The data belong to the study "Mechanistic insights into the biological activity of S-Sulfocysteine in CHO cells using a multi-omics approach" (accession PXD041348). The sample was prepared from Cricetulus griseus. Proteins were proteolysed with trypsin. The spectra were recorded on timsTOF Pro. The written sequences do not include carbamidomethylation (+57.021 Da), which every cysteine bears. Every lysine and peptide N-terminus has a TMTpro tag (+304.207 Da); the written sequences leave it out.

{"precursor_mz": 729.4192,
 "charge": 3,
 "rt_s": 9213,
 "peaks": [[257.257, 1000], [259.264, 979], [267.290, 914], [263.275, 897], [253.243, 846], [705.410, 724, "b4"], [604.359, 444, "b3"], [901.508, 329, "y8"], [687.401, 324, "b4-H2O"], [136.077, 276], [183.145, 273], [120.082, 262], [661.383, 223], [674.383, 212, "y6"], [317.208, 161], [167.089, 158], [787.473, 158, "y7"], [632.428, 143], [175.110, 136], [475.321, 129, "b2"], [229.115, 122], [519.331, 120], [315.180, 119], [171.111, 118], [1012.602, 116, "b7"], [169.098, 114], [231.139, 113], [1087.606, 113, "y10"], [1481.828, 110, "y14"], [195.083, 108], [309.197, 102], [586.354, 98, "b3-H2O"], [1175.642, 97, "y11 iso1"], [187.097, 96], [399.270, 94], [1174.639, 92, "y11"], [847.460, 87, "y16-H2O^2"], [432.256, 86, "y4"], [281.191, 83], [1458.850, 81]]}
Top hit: AVETPPLSSVNLLEGLSR - 99%
Modifications: only the fixed ones
Precursor mass error: +3.6 ppm
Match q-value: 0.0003
Source protein: GTPase-activating protein and VPS9 domain-containing protein 1 (Gapvd1, A0A8C2QG51)
Location: 387-404
Protein's organism: Cricetulus griseus
Precursor neutral mass: 2185.236 Da